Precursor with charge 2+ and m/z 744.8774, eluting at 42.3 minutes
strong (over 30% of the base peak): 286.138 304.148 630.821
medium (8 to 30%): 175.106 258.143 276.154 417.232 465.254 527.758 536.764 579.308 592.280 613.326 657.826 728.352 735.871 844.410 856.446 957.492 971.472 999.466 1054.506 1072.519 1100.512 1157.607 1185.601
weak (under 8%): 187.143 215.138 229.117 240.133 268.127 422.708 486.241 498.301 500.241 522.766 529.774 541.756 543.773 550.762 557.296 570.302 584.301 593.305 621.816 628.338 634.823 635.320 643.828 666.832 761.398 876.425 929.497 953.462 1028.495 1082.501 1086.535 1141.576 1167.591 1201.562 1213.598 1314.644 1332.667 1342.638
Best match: unknown

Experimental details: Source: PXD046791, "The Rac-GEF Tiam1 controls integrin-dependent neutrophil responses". The sample is from Mus musculus. Cleavage enzyme: trypsin. Note that the data were acquired on Orbitrap Fusion Lumos with HCD fragmentation.